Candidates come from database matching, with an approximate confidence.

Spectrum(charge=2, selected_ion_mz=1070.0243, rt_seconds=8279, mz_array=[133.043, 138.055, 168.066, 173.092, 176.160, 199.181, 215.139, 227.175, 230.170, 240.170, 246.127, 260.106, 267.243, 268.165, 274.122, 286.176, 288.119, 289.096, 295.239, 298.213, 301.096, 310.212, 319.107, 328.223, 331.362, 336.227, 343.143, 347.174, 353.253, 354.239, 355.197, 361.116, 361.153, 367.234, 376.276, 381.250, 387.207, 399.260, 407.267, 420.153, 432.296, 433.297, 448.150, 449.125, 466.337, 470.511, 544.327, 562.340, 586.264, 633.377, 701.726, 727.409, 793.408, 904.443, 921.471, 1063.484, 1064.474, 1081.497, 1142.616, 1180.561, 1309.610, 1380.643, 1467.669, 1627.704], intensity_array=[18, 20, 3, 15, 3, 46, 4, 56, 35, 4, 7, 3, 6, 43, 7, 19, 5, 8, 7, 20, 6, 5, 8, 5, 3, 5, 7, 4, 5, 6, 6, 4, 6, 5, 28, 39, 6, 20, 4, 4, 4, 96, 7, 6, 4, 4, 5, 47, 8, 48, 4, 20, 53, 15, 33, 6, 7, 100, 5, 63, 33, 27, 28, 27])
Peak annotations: 1081.497 [y7]; 433.297 [y2]; 1180.561 [y8]; 227.175 [b2]; 793.408 [y5]; 633.377 [y4]; 562.340 [y3]; 199.181 [a2]; 268.165 [int. LAT-H2O]; 381.250 [b4-H2O]; 230.170 [cleaved tag]; 921.471 [y6]; 1309.610 [y9]; 1467.669 [y11]; 376.276 [y1]; 1627.704 [y12]; 1380.643 [y10]; 399.260 [b4]; 298.213 [b3]; 286.176 [int. LAT]; 133.043 [immonium C(cam)]; 904.443 [y6-NH3]; 173.092 [int. AT]; 319.107 [int. C[Carbamidomethyl]SA]; 289.096 [int. C[Carbamidomethyl]Q]; 1064.474 [y7-NH3]; 448.150 [int. C[Carbamidomethyl]SAE]; 246.127 [int. LC[Carbamidomethyl]-CO]; 343.143 [int. LC[Carbamidomethyl]S-H2O]; 274.122 [int. LC[Carbamidomethyl]]; 361.153 [int. LC[Carbamidomethyl]S]; 449.125 [int. C[Carbamidomethyl]QC[Carbamidomethyl]]; 1063.484 [y7-H2O]; 301.096 [int. C[Carbamidomethyl]SA-H2O]; 544.327 [y3-H2O]; 288.119 [int. SAE]; 215.139 [int. TL]; 361.116 [int. C[Carbamidomethyl]AE]; 260.106 [int. VC[Carbamidomethyl]]
Peptide: LLATLC[Carbamidomethyl]SAEVC[Carbamidomethyl]QC[Carbamidomethyl]AEGK[TMT6plex] (0.99)
Mods: carbamidomethylation on C6, carbamidomethylation on C11, carbamidomethylation on C13 and a TMT 6/10/11-plex tag on K17 | Chemical formula: C85[13C]4H152N23[15N]O30S3 | Calculated mass: 2138.0373 Da | Matched intensity: 87% | Neutral mass: 2138.034 Da

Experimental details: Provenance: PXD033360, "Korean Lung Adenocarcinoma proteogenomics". In terms of species, the sample is from Homo sapiens. Sample conditions: material: lung tissue; clinical group: never-smoker lung adenocarcinoma without EGFR or ALK alteration; extract: tryptic peptides, high-pH reversed-phase fraction, global proteome; fraction: 12. The protease here was trypsin. Spectra were recorded on Q Exactive using HCD fragmentation.